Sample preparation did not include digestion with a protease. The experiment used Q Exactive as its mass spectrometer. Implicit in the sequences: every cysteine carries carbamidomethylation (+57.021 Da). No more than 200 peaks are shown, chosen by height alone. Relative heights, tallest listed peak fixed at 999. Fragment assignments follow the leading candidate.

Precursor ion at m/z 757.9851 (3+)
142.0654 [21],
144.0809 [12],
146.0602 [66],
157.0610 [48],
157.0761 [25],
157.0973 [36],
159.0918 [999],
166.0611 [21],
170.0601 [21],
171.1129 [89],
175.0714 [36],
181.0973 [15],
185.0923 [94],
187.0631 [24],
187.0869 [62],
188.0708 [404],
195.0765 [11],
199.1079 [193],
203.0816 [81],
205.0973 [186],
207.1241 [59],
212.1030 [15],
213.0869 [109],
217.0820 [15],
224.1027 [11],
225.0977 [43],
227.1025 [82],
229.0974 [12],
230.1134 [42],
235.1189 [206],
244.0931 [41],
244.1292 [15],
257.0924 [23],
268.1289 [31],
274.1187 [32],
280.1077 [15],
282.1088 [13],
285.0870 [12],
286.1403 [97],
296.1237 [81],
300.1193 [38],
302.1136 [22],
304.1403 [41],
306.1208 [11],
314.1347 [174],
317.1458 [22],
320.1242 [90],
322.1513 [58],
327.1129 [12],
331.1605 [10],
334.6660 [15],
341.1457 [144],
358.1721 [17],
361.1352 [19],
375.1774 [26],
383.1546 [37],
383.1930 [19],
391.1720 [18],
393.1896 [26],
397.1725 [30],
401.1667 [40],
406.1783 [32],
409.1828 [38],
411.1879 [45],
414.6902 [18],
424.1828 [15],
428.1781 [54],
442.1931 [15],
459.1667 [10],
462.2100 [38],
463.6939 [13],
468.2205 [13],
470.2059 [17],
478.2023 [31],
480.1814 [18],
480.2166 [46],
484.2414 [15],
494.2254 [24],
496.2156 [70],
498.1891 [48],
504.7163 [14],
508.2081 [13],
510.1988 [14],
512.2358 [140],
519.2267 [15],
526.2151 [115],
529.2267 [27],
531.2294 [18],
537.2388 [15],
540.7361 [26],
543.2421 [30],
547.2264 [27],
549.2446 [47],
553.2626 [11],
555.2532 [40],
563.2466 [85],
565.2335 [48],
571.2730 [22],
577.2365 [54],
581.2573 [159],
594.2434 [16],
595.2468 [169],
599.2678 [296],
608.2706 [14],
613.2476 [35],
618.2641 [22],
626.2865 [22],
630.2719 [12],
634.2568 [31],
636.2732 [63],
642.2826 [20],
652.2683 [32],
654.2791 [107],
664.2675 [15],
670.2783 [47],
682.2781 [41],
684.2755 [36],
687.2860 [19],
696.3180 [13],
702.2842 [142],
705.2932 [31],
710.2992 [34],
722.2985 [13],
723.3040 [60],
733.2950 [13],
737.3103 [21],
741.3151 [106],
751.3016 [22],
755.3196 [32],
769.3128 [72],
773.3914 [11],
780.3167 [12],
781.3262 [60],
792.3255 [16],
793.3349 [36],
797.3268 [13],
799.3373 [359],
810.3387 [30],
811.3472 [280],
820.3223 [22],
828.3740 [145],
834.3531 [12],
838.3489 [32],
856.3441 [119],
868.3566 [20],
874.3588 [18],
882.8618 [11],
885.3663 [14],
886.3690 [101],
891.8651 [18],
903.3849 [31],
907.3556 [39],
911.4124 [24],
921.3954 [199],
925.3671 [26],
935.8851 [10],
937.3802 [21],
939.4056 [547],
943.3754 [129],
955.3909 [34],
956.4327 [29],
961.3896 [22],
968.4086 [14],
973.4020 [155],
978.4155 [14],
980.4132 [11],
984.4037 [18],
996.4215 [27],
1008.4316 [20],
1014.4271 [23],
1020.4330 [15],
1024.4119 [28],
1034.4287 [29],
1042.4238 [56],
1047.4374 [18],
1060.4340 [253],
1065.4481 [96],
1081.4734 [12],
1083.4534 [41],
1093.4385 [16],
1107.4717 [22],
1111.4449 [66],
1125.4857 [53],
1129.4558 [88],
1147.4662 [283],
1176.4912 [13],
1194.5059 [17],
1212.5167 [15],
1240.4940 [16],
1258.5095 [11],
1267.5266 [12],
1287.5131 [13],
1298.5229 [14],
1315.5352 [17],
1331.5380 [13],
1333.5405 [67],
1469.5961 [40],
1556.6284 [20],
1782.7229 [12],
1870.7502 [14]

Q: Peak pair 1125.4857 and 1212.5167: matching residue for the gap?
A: They sit 87.0310 apart, and that matches serine (S) (residue mass 87.0320).

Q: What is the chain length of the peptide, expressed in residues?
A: Peptide length = 21 residues.

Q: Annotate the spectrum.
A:
m/z 205.10: y1 +W
m/z 320.12: y2 +D
m/z 702.28: y6
m/z 799.34: y7 +P
m/z 886.37: y8 +S
m/z 973.40: y9 +S
m/z 1060.43: y10 +S
m/z 1147.47: y11 +S
m/z 1333.54: y12 +W
m/z 199.11: b2 +TP
m/z 286.14: b3 +S
m/z 383.19: b4 +P
m/z 512.24: b5 +E
m/z 599.27: b6 +S
m/z 696.32: b7 +P
m/z 811.35: b8 +D
m/z 939.41: b9 +Q
m/z 1125.49: b10 +W
m/z 1212.52: b11 +S
m/z 1034.43: b20++
m/z 187.09: y1-H2O
m/z 302.11: y2-H2O
m/z 684.28: y6-H2O
m/z 781.33: y7-H2O
m/z 868.36: y8-H2O
m/z 955.39: y9-H2O
m/z 1042.42: y10-H2O
m/z 1129.46: y11-H2O
m/z 1315.54: y12-H2O
m/z 722.30: y13-H2O++
m/z 181.10: b2-H2O
m/z 268.13: b3-H2O
m/z 494.23: b5-H2O
m/z 581.26: b6-H2O
m/z 793.33: b8-H2O
m/z 921.40: b9-H2O
m/z 1107.47: b10-H2O
m/z 1194.51: b11-H2O
m/z 968.41: b19-NH3++
m/z 171.11: a2
m/z 484.24: a5
m/z 571.27: a6
m/z 911.41: a9
m/z 157.06: int. SS-H2O
m/z 157.10: int. PS-CO
m/z 175.07: int. SS
m/z 185.09: int. PS
m/z 207.12: int. PH-CO
m/z 213.09: int. PD
m/z 217.08: int. ES
m/z 225.10: int. HS
m/z 227.10: int. PE
m/z 235.12: int. PH
m/z 244.09: int. DQ
m/z 274.12: int. WS
m/z 282.11: int. SPD-H2O
m/z 296.12: int. SPE-H2O
m/z 300.12: int. SPD
m/z 304.14: int. SPH-H2O
m/z 314.13: int. SPE
m/z 322.15: int. SPH
m/z 341.15: int. PDQ
m/z 361.14: int. SASD
m/z 393.19: int. PHSA
m/z 401.17: int. SPES
m/z 409.18: int. SSPH
m/z 411.19: int. PSPE
m/z 428.18: int. SPDQ
m/z 526.22: int. PESPD
m/z 595.25: int. PHSASD
m/z 159.09: immonium W

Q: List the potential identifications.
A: TPSPESPDQWSSSSPHSASDW
Confidence in the match: 0.99

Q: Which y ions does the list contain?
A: y1, y2, y6, y7, y8, y9, y10, y11 and y12.

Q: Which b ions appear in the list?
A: b2, b3, b4, b5, b6, b7, b8, b9, b10, b11 and b20.

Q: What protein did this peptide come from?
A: Neurogenic locus notch homolog protein 2 (Notch2, O35516, Mus musculus), residues 2418 to 2438.